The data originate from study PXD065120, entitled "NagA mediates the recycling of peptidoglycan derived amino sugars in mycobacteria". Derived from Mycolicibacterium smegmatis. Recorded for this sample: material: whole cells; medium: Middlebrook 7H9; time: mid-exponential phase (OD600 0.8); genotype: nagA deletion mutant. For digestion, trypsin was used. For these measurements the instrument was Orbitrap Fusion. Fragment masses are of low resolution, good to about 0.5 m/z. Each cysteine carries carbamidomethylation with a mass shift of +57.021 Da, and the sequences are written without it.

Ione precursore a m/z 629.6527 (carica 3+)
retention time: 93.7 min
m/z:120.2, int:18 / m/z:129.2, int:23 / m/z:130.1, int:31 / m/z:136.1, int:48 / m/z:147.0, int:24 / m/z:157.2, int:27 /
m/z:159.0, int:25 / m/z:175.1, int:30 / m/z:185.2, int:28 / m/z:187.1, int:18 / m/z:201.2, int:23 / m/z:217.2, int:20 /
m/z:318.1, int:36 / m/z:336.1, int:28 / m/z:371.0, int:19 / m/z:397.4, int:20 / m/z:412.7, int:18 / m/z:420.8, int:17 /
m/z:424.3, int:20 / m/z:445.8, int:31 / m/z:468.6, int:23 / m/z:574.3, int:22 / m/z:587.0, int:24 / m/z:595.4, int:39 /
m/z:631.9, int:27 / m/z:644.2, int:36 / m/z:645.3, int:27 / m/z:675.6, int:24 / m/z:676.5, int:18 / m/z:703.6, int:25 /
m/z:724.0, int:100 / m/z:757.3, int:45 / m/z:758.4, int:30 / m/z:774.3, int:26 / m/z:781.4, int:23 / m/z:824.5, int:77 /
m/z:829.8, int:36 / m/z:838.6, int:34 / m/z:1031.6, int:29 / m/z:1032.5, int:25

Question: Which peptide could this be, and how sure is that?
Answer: SHAAGYGLVSYWTAYLK, probability 99%

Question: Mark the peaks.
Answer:
y1 147.0
y5 595.4
y6 781.4
y8 1031.6
b5 424.3
b6 587.0
b7 644.2
b8 757.3
y1-H2O 129.2
imm Y 136.1
imm W 159.0